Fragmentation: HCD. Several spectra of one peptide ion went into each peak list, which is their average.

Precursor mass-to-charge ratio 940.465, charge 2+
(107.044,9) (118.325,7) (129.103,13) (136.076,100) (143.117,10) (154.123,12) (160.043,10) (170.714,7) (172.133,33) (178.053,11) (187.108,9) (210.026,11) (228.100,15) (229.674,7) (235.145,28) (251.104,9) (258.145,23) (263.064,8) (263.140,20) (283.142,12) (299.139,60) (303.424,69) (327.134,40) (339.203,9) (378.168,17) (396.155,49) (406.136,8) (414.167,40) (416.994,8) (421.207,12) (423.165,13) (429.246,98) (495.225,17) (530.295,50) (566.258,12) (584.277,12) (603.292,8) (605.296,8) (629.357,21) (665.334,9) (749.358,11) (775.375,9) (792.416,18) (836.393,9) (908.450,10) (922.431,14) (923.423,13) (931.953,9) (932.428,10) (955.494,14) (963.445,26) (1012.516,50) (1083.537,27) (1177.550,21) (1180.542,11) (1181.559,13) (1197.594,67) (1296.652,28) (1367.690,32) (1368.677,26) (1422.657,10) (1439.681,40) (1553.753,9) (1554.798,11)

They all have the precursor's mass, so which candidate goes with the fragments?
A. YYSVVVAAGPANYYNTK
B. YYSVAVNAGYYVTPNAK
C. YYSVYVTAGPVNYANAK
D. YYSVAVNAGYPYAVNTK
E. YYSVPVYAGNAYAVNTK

B
Tally of matched b and y ions: 4 for A, 14 for B, 5 for C, 11 for D and 4 for E.

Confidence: confident, 99%
Fragment annotation: y(4) = 429.246; y(5) = 530.295; y(6) = 629.357; y(7) = 792.416; y(8) = 955.494; y(9) = 1012.516; y(10) = 1083.537; y(11) = 1197.594; y(12) = 1296.652; y(13) = 1367.690; y(15) = 1553.753; b(2) = 327.134; b(3) = 414.167; b(5) = 584.277; y(1)-H2O = 129.103; y(7)-NH3 = 775.375; y(11)-NH3 = 1180.542; b(3)-H2O = 396.155; b(4)-H2O = 495.225; b(5)-H2O = 566.258; b(6)-H2O = 665.334; a(2) = 299.139; precursor-NH3++ = 931.953; int SV = 187.108; int YV-CO = 235.145; int YS = 251.104; int SVA = 258.145; int YV = 263.140; int PNA = 283.142; int YSVA = 421.207; Y immonium = 136.076; y(11)-NH3 isotope = 1181.559; y(13) isotope = 1368.677